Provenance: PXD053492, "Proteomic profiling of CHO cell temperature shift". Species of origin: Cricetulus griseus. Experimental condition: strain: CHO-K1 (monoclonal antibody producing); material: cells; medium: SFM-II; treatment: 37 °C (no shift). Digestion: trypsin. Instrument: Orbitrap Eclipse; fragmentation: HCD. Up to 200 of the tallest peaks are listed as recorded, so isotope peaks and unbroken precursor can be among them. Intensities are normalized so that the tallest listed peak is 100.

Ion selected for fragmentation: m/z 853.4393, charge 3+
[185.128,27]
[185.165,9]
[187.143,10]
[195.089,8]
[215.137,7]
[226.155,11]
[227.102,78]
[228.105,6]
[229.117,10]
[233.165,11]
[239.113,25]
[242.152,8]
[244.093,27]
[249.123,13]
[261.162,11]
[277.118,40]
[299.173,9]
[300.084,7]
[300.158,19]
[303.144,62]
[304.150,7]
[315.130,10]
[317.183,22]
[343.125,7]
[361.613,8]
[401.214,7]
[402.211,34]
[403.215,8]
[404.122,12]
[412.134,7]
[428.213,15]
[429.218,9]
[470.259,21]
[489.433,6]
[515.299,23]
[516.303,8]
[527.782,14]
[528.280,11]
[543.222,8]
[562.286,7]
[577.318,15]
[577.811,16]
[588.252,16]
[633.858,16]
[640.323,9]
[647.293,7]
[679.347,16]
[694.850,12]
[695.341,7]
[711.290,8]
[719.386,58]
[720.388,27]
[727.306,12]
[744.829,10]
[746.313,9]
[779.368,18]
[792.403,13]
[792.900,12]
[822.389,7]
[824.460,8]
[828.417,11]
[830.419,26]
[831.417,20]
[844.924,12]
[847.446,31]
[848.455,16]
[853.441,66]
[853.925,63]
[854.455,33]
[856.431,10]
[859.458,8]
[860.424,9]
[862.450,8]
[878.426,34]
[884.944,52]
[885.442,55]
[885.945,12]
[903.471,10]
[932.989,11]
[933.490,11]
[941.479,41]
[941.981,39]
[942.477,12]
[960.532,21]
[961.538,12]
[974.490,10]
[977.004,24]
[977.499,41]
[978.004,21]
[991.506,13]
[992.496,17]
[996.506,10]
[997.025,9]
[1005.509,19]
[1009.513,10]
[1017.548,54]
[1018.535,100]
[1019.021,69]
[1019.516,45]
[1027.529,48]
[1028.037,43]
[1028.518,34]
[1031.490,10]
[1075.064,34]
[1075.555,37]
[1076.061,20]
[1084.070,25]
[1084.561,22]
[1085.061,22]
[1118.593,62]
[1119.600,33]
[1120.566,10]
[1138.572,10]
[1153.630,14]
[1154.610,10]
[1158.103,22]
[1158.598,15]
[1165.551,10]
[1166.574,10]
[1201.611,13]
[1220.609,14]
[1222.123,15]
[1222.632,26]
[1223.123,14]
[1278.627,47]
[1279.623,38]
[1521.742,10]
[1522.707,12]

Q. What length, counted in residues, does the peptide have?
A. Its length is 24 residues.

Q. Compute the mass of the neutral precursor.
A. M = (m/z − 1.00728) × 3 = 2557.296 Da.

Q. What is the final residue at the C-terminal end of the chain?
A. Proline [P].

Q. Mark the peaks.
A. b2 = 226.155, y2-H2O = 227.102, y2-H2O isotope = 228.105, GLA internal = 242.152, DAG internal = 244.093, AGGL internal = 299.173, b9++ = 527.782, b9++ isotope = 528.280, b10++ = 577.318, b11++ = 633.858, b14++ = 792.403, b14++ isotope = 792.900, y8 = 847.446, y8 isotope = 848.455, prec+++ = 853.441, b16++ = 856.431, b17++ = 884.944, b17++ isotope = 885.442, b17++ 2nd isotope = 885.945, b18++ = 941.479, b18++ isotope = 941.981, b18++ 2nd isotope = 942.477, b19++ = 977.004, b19++ isotope = 977.499, b19++ 2nd isotope = 978.004, b20-NH3++ = 1019.021, b20-NH3++ isotope = 1019.516, b20++ = 1027.529, b20++ isotope = 1028.037, b21-H2O++ = 1075.064, b21++ = 1084.070, b10 = 1153.630, b23++ = 1222.123, b23++ isotope = 1222.632, b23++ 2nd isotope = 1223.123

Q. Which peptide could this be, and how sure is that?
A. KPKPMLETEVLDSDAGGLATIFEP
ID confidence: very strong, 98%
Also possible: none

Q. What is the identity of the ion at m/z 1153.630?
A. The signal at m/z 1153.630 is annotated b10: the first 10 residues (KPKPMLETEV), charge 1+.

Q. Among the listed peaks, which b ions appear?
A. b2, b9, b10, b11, b14, b16, b17, b18, b19, b20, b21 and b23.

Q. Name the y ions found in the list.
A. y8.